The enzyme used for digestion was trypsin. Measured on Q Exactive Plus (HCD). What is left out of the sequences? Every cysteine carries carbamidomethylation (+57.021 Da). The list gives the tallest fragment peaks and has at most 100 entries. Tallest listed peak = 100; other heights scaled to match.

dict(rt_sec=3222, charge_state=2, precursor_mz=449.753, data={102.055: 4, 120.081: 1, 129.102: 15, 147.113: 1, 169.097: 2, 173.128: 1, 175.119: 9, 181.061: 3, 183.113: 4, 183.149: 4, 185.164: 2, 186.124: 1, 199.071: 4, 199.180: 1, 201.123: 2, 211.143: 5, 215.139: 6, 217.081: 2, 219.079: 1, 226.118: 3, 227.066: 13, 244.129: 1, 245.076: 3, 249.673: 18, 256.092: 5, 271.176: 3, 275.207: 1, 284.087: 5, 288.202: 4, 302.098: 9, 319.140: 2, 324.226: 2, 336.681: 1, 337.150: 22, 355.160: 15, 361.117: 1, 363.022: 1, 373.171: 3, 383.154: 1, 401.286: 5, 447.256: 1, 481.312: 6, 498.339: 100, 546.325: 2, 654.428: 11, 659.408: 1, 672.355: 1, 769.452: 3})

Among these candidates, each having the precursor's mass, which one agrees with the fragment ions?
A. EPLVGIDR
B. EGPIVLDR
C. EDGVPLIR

It is C, EDGVPLIR. Per candidate, the matched b and y ions number 2 for A, 2 for B and 9 for C.

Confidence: confident, 99%
What each peak is: y4+ at 498.34 | y4++ at 249.67 | b2-H2O+ at 227.07 | y6+ at 654.43 | b3+ at 302.10 | y1+ at 175.12 | y4-NH3+ at 481.31 | b3-H2O+ at 284.09 | y3+ at 401.29 | PL internal at 211.14 | a1+ at 102.06 | y2+ at 288.20 | PL-CO internal at 183.15 | b2+ at 245.08 | y7+ at 769.45 | y2-NH3+ at 271.18 | a2+ at 217.08 | PLI internal at 324.23 | b4-H2O+ at 383.15